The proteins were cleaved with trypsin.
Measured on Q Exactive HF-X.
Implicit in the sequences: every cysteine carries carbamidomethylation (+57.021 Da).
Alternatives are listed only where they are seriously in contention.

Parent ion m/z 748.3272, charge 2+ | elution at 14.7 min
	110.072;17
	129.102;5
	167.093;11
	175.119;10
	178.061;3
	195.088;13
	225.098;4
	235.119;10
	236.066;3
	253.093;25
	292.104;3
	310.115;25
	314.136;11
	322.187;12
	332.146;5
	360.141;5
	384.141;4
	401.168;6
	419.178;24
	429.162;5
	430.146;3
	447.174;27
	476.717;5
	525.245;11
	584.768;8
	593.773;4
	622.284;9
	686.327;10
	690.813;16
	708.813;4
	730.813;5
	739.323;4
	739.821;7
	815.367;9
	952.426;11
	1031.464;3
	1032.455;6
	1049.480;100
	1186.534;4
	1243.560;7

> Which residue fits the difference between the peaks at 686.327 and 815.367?
Difference 129.040, in line with glutamate (E) (residue mass 129.043).

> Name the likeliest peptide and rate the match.
DHGHPHESYNFR (firm)

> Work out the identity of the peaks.
175.119 → y1
322.187 → y2
686.327 → y5
815.367 → y6
952.426 → y7
476.717 → y7++
1049.480 → y8
525.245 → y8++
1186.534 → y9
593.773 → y9++
1243.560 → y10
622.284 → y10++
690.813 → y11++
253.093 → b2
310.115 → b3
447.174 → b4
1031.464 → y8-H2O
1032.455 → y8-NH3
584.768 → y9-H2O++
292.104 → b3-H2O
429.162 → b4-H2O
225.098 → a2
419.178 → a4
739.323 → p-H2O++
167.093 → int. HG-CO
195.088 → int. HG
235.119 → int. HP
332.146 → int. HGH
110.072 → immonium H
739.821 → p-H2O++ iso1